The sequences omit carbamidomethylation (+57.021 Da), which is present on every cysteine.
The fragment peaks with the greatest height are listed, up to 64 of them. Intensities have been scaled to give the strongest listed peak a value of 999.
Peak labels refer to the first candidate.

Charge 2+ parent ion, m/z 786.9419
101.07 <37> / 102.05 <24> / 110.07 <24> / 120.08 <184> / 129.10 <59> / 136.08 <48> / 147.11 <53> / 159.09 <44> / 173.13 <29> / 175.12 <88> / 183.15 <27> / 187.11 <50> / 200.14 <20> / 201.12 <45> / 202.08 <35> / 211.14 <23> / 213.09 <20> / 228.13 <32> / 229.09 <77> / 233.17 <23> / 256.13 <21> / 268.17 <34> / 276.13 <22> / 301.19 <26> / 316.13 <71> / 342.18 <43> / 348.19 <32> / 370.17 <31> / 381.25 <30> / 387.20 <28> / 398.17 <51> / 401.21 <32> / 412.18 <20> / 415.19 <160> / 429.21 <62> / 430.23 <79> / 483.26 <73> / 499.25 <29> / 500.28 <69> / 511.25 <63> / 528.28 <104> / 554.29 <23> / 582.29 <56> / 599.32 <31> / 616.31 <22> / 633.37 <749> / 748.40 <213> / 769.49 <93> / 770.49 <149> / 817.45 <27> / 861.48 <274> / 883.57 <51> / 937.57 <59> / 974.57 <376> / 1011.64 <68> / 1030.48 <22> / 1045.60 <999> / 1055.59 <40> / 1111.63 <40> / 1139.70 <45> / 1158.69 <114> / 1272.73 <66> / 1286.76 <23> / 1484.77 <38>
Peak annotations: 120.08 [F immonium] | 175.12 [y1] | 187.11 [b2] | 200.14 [internal NI-CO] | 202.08 [internal SN] | 213.09 [internal DP] | 228.13 [internal NI] | 229.09 [internal NN] | 316.13 [internal SNN] | 342.18 [internal NNI] | 387.20 [a4] | 398.17 [b4-NH3] | 415.19 [b4] | 429.21 [internal SNNI] | 500.28 [a5] | 511.25 [b5-NH3] | 528.28 [b5] | 582.29 [b6-NH3] | 599.32 [b6] | 633.37 [y5] | 748.40 [y6] | 861.48 [y7] | 974.57 [y8] | 1045.60 [y9] | 1158.69 [y10] | 1272.73 [y11]
Proposed peptides:
  VSNNIALLDPFTLR (confidence 99%)
Backbone bonds with an ion: 9 of 13
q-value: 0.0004
Measured neutral mass: 1571.869 Da
Residues the ladder does not order: V1-S2, P10-L13

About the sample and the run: The origin of the sample is Nicotiana benthamiana. Sample conditions: material: leaf nuclear fractions and isolated Cajal bodies; extract: fluorescence-activated sorted nuclei and particles, crosslink reversed; method: label-free, Orbitrap Exploris 480, top20 HCD; pooled peak list. The protease here was trypsin. Charge deconvolution was applied to those fragments whose charge was readable.